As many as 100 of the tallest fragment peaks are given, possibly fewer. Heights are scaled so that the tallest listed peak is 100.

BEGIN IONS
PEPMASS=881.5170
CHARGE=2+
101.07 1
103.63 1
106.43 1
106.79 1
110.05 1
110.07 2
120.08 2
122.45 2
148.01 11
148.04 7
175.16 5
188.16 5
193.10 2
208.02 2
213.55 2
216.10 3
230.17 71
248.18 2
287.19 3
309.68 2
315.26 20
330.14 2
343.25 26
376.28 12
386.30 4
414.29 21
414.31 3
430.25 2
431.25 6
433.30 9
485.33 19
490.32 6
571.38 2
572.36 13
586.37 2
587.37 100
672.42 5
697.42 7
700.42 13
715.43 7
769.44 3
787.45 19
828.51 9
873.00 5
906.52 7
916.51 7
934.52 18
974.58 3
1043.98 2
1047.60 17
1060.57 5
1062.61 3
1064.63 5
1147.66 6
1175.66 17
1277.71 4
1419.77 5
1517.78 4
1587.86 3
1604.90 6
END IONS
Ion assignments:
  587.37 y(4)
  230.17 whole tag
  343.25 b(1)
  414.29 b(2)
  315.26 a(1)
  485.33 b(3)
  787.45 b(6)
  934.52 b(7)
  1047.60 b(8)
  1175.66 b(9)
  572.36 b(4)
  700.42 b(5)
  376.28 y(1)
  433.30 y(2)
  828.51 y(6)
  715.43 y(5)
  916.51 b(7)-H2O
  906.52 a(7)
  1147.66 a(9)
  490.32 y(3)
  672.42 a(5)
  1419.77 y(12)
  873.00 precursor-NH3++
  386.30 a(2)
  1277.71 y(10)
  216.10 internal SQ
  1062.61 y(8)
  769.44 b(6)-H2O
  120.08 immonium F
  101.07 immonium Q
Interpretation: [TMT6plex]-IAASQSFLQPGGK[TMT6plex]
Confidence: confident
Also possible: -
Modified residues: a TMT 6/10/11-plex tag on the N-terminus and a TMT 6/10/11-plex tag on K13
Molecular formula: C74[13C]8H134N18[15N]2O22
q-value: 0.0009
Source protein: Talin-1 (Tln1, P26039)
Species: Mus musculus
Observed mass: 1761.019 Da
Termini: one end was not made by the enzyme

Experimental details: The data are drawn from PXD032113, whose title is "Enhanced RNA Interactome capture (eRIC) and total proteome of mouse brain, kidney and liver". Species of origin: Mus musculus. Sample conditions: strain: C57BL/6J; genotype: wild type. enzyme=trypsin. Data acquired on Orbitrap Fusion Lumos.